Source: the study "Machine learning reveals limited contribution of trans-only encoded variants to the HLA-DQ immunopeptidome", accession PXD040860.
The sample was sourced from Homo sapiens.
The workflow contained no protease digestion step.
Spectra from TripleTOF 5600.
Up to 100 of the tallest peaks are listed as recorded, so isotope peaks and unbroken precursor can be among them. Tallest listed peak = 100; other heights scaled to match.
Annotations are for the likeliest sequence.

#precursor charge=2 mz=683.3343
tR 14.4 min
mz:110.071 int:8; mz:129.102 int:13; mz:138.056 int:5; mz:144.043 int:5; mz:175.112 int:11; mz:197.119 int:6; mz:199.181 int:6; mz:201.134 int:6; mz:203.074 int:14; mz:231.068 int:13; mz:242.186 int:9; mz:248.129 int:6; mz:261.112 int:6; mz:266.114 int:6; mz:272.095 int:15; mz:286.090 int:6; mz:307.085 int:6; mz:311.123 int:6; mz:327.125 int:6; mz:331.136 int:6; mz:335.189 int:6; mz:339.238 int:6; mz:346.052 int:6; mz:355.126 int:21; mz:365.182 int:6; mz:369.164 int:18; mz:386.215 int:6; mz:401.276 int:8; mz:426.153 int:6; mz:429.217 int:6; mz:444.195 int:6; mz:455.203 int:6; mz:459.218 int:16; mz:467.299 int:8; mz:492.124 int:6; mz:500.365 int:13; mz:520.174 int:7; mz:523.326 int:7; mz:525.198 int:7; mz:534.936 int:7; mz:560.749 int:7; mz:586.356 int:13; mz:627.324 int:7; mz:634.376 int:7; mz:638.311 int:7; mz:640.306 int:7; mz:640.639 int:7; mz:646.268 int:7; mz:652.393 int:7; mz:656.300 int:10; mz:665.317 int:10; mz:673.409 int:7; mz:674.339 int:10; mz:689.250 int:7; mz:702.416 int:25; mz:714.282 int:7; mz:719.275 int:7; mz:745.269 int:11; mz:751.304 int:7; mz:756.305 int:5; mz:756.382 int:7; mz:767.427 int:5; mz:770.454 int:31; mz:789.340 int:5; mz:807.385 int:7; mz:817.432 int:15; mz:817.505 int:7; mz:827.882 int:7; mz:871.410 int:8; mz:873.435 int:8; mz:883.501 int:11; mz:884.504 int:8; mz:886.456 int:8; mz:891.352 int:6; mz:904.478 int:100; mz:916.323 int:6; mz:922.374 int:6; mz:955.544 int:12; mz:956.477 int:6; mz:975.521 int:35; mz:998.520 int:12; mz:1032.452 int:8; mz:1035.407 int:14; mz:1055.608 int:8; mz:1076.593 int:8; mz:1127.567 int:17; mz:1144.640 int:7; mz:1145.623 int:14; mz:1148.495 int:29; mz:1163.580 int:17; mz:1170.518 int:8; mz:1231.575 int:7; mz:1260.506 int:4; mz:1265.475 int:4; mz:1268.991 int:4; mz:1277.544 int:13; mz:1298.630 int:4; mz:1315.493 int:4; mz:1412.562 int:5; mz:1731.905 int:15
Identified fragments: 175.112 = y1 +R; 401.276 = y3 +LI; 500.365 = y4 +V; 702.416 = y6 +SD; 817.432 = y7 +D; 904.478 = y8 +S; 975.521 = y9 +A; 1076.593 = y10 +T; 1163.580 = y11 +S; 203.074 = b2 +DS; 751.304 = b8; 886.456 = y8-18; 1145.623 = y11-18; 272.095 = b3-18; 674.339 = precursor-18(2+)
Candidate sequences:
1. DSSTASDSDVLIR (99%)
PTMs: none; Elemental formula: C54H92N16O25; Precursor mass error: +8.8 ppm; Cleavages seen: 10 of 12; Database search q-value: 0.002; Protein: Transmembrane protein 104 (TMEM104, Q8NE00); Position in protein: 89-101; Observed mass: 1364.654 Da; Order not fixed by the main ion series: D1-S2